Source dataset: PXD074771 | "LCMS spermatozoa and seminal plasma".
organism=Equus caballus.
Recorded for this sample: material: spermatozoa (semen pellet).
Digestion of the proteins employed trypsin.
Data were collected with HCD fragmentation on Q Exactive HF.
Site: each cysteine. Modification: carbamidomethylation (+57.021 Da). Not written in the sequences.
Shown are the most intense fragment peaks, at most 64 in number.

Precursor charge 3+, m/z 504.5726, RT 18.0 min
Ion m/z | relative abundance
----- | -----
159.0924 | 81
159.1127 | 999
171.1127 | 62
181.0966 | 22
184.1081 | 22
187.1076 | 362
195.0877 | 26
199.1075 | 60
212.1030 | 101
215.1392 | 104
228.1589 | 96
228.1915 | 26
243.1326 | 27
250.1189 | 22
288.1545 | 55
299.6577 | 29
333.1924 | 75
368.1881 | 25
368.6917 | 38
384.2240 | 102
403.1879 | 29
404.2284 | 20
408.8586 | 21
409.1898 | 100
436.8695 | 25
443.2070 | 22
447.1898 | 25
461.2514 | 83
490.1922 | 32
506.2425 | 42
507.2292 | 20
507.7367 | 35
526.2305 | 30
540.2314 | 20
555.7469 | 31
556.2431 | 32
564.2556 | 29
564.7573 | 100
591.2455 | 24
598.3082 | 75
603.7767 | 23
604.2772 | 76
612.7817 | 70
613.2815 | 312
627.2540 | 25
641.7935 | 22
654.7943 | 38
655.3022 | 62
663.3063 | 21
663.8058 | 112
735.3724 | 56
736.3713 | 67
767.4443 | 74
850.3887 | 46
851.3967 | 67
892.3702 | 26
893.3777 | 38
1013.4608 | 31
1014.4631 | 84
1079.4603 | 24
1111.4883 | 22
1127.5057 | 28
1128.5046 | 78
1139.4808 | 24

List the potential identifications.
SVTPNYDHHGAWK
Probability correct: 0.99

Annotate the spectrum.
imm W: 159.0924
a2: 159.1127
TP-CO internal: 171.1127
TP-H2O internal: 181.0966
PN-CO internal: 184.1081
b2: 187.1076
HG internal: 195.0877
TP internal: 199.1075
PN internal: 212.1030
b3: 288.1545
y5^2+: 299.6577
y2: 333.1924
y6^2+: 368.1881
y3: 404.2284
y10^3+: 408.8586
y4: 461.2514
PNYD internal: 490.1922
y8^2+: 507.2292
b9^2+: 526.2305
y9-NH3^2+: 555.7469
y9^2+: 564.2556
y5: 598.3082
y10-H2O^2+: 603.7767
y10-NH3^2+: 604.2772
y10^2+: 612.7817
PNYDH internal: 627.2540
y11-NH3^2+: 654.7943
y11^2+: 663.3063
y6: 735.3724
y7: 850.3887
y8: 1013.4608
y9: 1127.5057